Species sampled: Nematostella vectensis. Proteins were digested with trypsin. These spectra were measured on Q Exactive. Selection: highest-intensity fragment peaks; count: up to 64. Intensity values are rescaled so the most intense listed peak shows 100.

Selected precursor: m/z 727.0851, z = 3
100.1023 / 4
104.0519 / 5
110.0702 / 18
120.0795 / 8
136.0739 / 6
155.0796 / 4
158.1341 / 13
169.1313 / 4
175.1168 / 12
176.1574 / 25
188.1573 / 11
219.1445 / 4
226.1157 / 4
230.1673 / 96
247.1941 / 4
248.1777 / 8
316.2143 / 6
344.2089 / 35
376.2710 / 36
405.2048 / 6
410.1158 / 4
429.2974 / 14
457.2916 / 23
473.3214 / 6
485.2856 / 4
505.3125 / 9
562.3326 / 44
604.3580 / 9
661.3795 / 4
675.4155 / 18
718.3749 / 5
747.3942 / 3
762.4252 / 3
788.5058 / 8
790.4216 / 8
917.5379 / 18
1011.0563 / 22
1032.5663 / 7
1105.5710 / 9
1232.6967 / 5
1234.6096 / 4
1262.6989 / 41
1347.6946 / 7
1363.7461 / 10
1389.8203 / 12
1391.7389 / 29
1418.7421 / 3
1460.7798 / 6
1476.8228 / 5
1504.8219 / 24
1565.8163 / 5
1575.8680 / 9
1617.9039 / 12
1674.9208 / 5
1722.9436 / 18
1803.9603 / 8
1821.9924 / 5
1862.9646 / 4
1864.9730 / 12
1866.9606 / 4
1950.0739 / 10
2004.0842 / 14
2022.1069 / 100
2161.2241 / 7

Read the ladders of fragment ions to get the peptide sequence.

The precursor at m/z 727.0851 with charge 3+ has a neutral mass of 2178.233 Da.

y series, C-terminal residue first, counted from water plus a proton (19.018):
y1 376.2710: +357.2532 = K(+229.16)
y2 505.3125: +129.0415 = E
y3 562.3326: +57.0201 = G
y4 675.4155: +113.0829 = L/I
y5 788.5058: +113.0903 = L/I
y6 917.5379: +129.0321 = E
y7 1032.5663: +115.0284 = D
y8 1389.8203: +357.2540 = K(+229.16)
y10 1575.8680: +186.0477 = a gap that fits A + D, or E + G (order open)
y11 1722.9436: +147.0756 = F
What remains between the final y ion and the whole peptide (MH+)? 456.30 = a gap that fits A + R, or L/I + N, or Q + V, after taking off the terminal +229.16 (order open)

b series, reading in from the N-terminus, initial value a proton (1.007):
b1 344.2089: +343.2016 = N with the terminal +229.16
b2 457.2916: +113.0827 = L/I
b3 604.3580: +147.0664 = F
b4 661.3795: +57.0215 = G
b5 790.4216: +129.0421 = E
b7 1262.6989: +472.2773 = a gap that fits D + K(+229.16) (order open)
b8 1391.7389: +129.0400 = E
b9 1504.8219: +113.0830 = L/I
b10 1617.9039: +113.0820 = L/I
b11 1674.9208: +57.0169 = G
b12 1803.9603: +129.0395 = E
From the end of the b ladder to the whole peptide (MH+, less water): 357.27 = K(+229.16)

Record: peptide (+229.16)-NIFGEK(+229.16)DELIGEK(+229.16), matched; mass 2178.250 Da, calculated. Telling L from I takes more than these masses.

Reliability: almost certain
Peak assignments:
immonium F 120.0795
cleaved tag 230.1673
a1 316.2143
b1 344.2089
y1 376.2710
a2 429.2974
b2 457.2916
y2 505.3125
y3 562.3326
b3 604.3580
b4 661.3795
y4 675.4155
a5 762.4252
y5 788.5058
b5 790.4216
y6 917.5379
y7 1032.5663
b7 1262.6989
a8 1363.7461
y8 1389.8203
b8 1391.7389
a9 1476.8228
b9 1504.8219
y10 1575.8680
b10 1617.9039
b11 1674.9208
y11 1722.9436
b12 1803.9603